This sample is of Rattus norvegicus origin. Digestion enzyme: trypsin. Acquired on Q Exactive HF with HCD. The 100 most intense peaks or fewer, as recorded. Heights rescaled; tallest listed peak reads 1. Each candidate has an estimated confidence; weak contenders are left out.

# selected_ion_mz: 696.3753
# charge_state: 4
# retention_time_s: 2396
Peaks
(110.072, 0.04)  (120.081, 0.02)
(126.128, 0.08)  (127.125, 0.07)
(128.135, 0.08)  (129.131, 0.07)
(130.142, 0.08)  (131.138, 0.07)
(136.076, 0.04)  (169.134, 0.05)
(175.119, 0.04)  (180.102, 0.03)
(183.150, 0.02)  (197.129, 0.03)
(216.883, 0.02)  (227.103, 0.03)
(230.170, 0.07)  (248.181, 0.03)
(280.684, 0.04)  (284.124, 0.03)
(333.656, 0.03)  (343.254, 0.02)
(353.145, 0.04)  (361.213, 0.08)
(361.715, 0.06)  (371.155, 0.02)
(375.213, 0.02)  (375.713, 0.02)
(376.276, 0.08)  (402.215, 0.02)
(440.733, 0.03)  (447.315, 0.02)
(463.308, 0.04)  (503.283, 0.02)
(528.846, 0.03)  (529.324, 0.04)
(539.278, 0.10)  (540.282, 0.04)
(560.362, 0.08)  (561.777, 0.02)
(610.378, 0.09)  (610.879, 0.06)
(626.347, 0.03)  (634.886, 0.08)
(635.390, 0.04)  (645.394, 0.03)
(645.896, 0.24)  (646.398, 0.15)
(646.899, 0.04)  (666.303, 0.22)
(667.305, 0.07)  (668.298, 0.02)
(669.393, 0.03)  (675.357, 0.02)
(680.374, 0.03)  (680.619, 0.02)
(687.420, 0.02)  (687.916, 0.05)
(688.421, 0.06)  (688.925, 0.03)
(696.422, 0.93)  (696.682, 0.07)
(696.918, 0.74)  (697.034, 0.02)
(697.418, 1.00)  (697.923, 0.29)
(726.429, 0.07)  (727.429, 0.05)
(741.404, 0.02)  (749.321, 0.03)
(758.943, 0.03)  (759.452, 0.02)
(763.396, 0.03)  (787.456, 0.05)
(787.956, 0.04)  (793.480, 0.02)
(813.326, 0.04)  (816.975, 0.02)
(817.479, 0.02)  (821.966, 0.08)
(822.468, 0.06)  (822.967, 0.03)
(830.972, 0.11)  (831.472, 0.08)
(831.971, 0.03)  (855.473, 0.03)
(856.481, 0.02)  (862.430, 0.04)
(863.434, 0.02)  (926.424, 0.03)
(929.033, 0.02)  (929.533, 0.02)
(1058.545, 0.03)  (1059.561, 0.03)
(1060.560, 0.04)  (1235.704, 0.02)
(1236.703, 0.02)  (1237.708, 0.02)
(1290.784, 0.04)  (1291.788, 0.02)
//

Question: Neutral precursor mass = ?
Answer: Mass (neutral) 2781.472 Da, computed as (m/z − 1.00728) × 4.

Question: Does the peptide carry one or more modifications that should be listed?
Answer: Yes, it is modified: a TMT 6/10/11-plex tag on the N-terminus, a TMT 6/10/11-plex tag on K2, oxidation on M16 and carbamidomethylation on C20.

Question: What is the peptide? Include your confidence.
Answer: [+229.1629]-LK[+229.1629]PSTAYAPEGSPVLM[+15.9949]PAYC[+57.0215]R
Match probability: 99%

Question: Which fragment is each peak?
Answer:
645.90	b8^2
666.30	y5
646.40	b8^2 iso1
830.97	b12^2
610.38	b7^2
831.47	b12^2 iso1
130.14	tag reporter
126.13	tag reporter
821.97	b12-18^2
128.14	tag reporter
667.31	y5 iso1
230.17	whole tag
129.13	tag reporter
127.13	tag reporter
131.14	tag reporter
822.47	b12-18^2 iso1
610.88	b7^2 iso1
787.46	b11^2
1290.78	b8
646.90	b8^2 iso2
136.08	immonium Y
787.96	b11^2 iso1
862.43	y7-64
175.12	y1
528.85	b6^2
758.94	b10^2
926.42	y7
333.66	y5^2
1058.55	y9-64
284.12	internal PEG
822.97	b12-18^2 iso2
831.97	b12^2 iso2
680.37	precursor-64^4
759.45	b10^2 iso1
561.78	y9^2
371.16	internal PEGS
929.03	b14^2
1291.79	b8 iso1
929.53	b14^2 iso1
343.25	b1
863.43	y7-64 iso1
680.62	precursor-64^4 iso1